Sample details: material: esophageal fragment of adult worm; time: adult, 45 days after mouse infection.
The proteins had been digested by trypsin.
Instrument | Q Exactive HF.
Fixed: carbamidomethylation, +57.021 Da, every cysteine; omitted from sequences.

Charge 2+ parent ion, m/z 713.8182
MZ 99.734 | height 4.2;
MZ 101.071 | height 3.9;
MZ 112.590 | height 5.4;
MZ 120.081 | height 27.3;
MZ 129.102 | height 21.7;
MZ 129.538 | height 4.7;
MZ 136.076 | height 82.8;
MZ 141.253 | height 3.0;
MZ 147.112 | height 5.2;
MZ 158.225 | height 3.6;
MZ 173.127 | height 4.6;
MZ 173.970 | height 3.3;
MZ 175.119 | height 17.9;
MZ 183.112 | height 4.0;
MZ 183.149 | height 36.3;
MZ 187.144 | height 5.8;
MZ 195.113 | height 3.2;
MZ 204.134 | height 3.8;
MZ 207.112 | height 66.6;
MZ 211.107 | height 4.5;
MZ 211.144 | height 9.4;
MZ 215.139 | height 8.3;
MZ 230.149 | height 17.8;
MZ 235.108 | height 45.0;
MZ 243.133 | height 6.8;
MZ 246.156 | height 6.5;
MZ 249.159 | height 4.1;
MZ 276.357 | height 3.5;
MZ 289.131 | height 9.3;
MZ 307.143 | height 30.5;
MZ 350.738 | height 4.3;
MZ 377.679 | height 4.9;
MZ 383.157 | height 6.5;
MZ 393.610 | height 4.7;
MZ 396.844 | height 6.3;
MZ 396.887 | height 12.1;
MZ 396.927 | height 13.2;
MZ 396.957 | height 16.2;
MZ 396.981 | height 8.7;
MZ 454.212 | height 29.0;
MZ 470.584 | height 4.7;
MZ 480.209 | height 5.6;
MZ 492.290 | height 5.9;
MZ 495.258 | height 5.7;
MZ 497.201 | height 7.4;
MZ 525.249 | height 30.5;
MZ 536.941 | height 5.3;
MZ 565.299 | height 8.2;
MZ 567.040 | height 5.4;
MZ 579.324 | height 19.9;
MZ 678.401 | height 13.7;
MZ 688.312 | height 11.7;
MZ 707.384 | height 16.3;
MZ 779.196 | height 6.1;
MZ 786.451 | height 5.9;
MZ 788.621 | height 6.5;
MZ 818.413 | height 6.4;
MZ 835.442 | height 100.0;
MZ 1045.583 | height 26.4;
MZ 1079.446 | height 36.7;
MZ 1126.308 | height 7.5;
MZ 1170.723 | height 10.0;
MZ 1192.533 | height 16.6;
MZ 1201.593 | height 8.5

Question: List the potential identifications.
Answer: AYIEDFYAFCK, probability 99%

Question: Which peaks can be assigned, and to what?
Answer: immonium F (120.081), y1-H2O (129.102), immonium Y (136.076), y1 (147.112), a2 (207.112), internal-IE-CO (215.139), b2 (235.108), internal-IE (243.133), y2-H2O (289.131), y2 (307.143), y3 (454.212), internal-DFYA (497.201), y4 (525.249), y5 (688.312), y8 (1079.446), y9 (1192.533)